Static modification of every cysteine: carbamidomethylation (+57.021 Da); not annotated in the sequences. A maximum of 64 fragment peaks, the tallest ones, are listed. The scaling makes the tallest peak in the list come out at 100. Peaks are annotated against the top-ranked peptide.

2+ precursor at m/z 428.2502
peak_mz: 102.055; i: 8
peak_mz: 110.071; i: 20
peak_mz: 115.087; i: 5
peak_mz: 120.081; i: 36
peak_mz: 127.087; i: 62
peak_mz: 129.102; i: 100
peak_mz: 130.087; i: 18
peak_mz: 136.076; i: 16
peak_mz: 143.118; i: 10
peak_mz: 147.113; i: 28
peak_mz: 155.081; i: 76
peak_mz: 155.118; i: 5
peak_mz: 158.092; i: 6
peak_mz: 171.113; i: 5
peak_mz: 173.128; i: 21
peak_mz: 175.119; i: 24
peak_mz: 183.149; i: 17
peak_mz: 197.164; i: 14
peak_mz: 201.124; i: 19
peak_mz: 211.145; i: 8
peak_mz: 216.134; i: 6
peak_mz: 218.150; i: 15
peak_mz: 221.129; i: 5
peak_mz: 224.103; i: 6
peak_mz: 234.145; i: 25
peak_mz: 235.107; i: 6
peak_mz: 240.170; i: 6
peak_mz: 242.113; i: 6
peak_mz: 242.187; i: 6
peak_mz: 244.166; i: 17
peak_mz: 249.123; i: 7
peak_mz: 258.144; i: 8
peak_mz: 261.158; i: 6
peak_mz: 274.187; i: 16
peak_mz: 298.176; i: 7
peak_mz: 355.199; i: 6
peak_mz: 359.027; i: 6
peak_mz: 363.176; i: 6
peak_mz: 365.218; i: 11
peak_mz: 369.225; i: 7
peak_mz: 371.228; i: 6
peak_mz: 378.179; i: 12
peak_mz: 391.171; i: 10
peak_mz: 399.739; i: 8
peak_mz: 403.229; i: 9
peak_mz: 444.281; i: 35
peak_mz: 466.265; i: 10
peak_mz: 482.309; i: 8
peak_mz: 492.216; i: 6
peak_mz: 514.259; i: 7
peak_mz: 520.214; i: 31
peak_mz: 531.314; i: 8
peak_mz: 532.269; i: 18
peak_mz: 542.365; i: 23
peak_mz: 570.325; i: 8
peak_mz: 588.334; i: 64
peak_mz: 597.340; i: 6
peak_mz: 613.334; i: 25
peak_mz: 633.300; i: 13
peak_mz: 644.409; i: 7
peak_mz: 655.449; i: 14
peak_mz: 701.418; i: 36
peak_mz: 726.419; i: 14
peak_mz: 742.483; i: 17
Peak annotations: {"147.113": "y1", "234.145": "y2", "444.281": "y4", "531.314": "y5", "588.334": "y6", "701.418": "y7", "399.739": "y8 2+", "155.081": "b2", "129.102": "y1-H2O", "130.087": "y1-NH3", "216.134": "y2-H2O", "570.325": "y6-H2O", "127.087": "a2", "240.170": "a3", "224.103": "internal-GSP-H2O", "242.113": "internal-GSP", "258.144": "internal-IGS", "298.176": "internal-SPL", "355.199": "internal-PIGS"}
Sequence: GPIGSPLSK
ID confidence: 99%
Modified residues: none; Calculated mass: 854.4862 Da; Precursor error: -0.4 ppm; Cleavages seen: 7 of 8; Source protein: phosphoenolpyruvate carboxykinase (GTP) (DPMN_174514, A0A9D4E6I1); Precursor neutral mass: 854.486 Da; Termini: one end was not made by the enzyme; Stretches of unproven order: P6-L7

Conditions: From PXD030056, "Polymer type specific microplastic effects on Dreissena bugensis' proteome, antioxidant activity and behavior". Origin (species): Dreissena rostriformis bugensis. The proteins had been digested by trypsin. Data acquired on Q Exactive HF-X.